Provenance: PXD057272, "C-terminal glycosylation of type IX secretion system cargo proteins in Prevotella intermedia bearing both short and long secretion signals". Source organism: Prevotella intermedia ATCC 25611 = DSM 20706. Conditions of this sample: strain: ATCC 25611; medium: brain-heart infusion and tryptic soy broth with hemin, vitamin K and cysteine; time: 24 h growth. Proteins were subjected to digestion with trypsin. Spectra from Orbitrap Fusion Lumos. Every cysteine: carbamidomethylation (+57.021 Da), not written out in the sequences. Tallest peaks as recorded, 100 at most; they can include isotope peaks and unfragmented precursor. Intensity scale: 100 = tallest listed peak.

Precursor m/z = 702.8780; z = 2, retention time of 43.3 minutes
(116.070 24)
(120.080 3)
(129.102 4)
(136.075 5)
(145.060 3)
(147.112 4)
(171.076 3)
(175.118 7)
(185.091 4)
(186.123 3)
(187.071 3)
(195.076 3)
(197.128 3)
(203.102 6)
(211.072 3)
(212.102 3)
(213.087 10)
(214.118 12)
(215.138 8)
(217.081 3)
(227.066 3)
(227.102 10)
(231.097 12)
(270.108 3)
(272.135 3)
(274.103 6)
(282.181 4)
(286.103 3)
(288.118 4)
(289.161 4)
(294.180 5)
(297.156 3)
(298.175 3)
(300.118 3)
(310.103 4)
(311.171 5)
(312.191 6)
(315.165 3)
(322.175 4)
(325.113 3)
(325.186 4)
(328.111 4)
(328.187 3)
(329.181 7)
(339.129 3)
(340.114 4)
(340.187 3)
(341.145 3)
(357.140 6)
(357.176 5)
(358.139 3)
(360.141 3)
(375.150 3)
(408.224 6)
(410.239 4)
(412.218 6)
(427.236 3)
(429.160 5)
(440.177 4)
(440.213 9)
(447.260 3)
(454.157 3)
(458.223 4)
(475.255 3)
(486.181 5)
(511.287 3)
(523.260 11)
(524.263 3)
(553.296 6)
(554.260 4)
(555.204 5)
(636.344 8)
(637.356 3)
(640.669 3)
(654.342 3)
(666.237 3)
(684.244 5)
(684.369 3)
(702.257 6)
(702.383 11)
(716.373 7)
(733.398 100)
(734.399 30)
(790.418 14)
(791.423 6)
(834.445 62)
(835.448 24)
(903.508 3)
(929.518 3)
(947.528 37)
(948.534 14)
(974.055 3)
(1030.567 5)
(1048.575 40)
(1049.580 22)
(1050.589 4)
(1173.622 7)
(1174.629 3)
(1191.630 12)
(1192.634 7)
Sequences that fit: {"GGVE(+14.02)TLTPISFNR": "90%"}
Mods: methylation on E4 | Calculated mass: 1403.7409 Da | Error: +0.4 ppm | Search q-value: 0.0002 | Observed mass: 1403.741 Da
Annotation: 120.080 imm. F, 175.118 y1, 186.123 a3, 197.128 TL-H2O internal, 214.118 b3, 215.138 TL internal, 272.135 y2-NH3, 289.161 y2, 294.180 LTP-H2O internal, 298.175 PIS internal, 312.191 LTP internal, 329.181 a4, 357.176 b4, 440.213 b5-H2O, 458.223 b5, 523.260 y4, 524.263 y4 isotope, 553.296 b6-H2O, 636.344 y5, 654.342 b7-H2O, 716.373 y6-NH3, 733.398 y6, 734.399 y6 isotope, 834.445 y7, 835.448 y7 isotope, 929.518 y8-H2O, 947.528 y8, 948.534 y8 isotope, 1030.567 y9-H2O, 1048.575 y9, 1049.580 y9 isotope, 1050.589 y9 2nd isotope, 1173.622 y10-H2O, 1174.629 y10-H2O isotope, 1191.630 y10, 1192.634 y10 isotope